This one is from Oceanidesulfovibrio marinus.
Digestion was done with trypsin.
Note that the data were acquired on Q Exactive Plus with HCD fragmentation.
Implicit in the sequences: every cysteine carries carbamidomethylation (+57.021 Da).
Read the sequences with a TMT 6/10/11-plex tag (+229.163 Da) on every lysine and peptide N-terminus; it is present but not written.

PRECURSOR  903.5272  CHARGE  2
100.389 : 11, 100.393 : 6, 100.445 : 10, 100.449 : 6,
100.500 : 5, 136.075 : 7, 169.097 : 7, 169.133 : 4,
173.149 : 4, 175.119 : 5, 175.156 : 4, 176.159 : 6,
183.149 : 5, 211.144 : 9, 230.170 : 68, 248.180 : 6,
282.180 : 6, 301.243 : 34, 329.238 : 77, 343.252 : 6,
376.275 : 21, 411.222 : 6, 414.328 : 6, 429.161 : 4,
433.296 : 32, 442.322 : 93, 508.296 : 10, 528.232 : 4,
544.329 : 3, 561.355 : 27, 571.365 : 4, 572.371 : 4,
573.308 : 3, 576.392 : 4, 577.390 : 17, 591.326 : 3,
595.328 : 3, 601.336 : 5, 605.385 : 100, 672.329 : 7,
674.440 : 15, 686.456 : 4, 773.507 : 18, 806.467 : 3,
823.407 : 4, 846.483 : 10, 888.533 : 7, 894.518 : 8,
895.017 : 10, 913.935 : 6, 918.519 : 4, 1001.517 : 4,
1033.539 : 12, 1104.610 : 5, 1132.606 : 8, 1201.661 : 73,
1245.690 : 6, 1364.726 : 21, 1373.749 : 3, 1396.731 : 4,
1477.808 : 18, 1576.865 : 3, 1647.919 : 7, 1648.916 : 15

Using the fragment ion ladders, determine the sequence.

The precursor, m/z 903.5272 with charge state 2+, has neutral mass 1805.040 Da.

Series: y; read from: C-terminus; start: water plus a proton (19.018):
y1 376.275: +357.257 = K(+229.16)
y2 433.296: +57.021 = G
y3 561.355: +128.059 = Q
y4 674.440: +113.085 = L/I
y5 773.507: +99.067 = V
y6 888.533: +115.026 = D
y8 1104.610: +216.077 = possibly D + T, or E + S
y9 1201.661: +97.051 = P
y10 1364.726: +163.065 = Y
y11 1477.808: +113.082 = L/I
Delta mass, final y ion to intact peptide (MH+): 328.24 = V with the terminal +229.16

In the b series, reading runs from the N-terminus and begins at a proton (1.007):
b1 329.238: +328.231 = V with the terminal +229.16
b2 442.322: +113.084 = L/I
b3 605.385: +163.063 = Y
b ion 918.519: +313.134 = unidentified residues
b ion 1033.539: +115.020 = D
b ion 1132.606: +99.067 = V
b ion 1245.690: +113.084 = L/I
b ion 1373.749: +128.059 = Q
From the final b ion to the full peptide (MH+, water subtracted): 414.29 = possibly G + K(+229.16)

Result: VLYP[gap 216.077]DVLQGK, incomplete where a mass is shown. L = Leu or Ile.

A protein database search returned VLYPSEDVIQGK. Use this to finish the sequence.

The gap of 216.077 is SE, calculated 216.075.
Whole peptide: calculated 1805.034 Da, measured 1805.040.

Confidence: near certain
Assignments: 136.075 is imm. Y, 230.170 is whole tag, 301.243 is a1, 329.238 is b1, 376.275 is y1, 414.328 is a2, 429.161 is int. PSED, 433.296 is y2, 442.322 is b2, 528.232 is int. PSEDV, 544.329 is y3-NH3, 561.355 is y3, 577.390 is a3, 601.336 is y9++, 605.385 is b3, 674.440 is y4, 773.507 is y5, 888.533 is y6, 894.518 is parent-H2O++, 895.017 is parent-NH3++, 918.519 is b6, 1033.539 is b7, 1104.610 is y8, 1132.606 is b8, 1201.661 is y9, 1245.690 is b9, 1364.726 is y10, 1373.749 is b10, 1477.808 is y11